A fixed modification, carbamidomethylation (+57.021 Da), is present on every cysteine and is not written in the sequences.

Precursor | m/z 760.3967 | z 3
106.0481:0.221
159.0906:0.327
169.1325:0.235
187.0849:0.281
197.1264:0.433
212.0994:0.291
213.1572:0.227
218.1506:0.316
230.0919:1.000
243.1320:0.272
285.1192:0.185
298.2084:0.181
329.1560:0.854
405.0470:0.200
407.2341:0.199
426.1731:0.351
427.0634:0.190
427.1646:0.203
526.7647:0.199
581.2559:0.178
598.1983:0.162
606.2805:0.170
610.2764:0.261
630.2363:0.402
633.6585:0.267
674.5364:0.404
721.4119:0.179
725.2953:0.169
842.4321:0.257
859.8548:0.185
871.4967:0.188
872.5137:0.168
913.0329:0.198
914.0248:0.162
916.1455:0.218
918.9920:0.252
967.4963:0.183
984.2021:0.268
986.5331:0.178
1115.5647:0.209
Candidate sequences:
#1 [Carbamyl]-WVDPNSPVLLEDPVLCALAK (outside chance, 35%)
#2 another sequence or form (favoured, 65%)
Precursor neutral mass: 2278.168 Da
Peak labels: 218.15 -> y2 +AK, 871.50 -> y8, 986.53 -> y9 +D, 1115.56 -> y10 +E, 230.09 -> b1 +[Carbamyl]-W, 329.16 -> b2 +V, 967.50 -> y18-NH3²⁺, 426.17 -> b3-H2O, 725.30 -> b6-NH3, 159.09 -> Imm-W

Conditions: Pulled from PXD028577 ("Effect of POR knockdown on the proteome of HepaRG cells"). The sample material stems from Homo sapiens. Sample conditions: strain: HepaRG; material: differentiated HepaRG cells. For digestion, trypsin was used. Spectra from 6550 iFunnel Q-TOF LC/MS.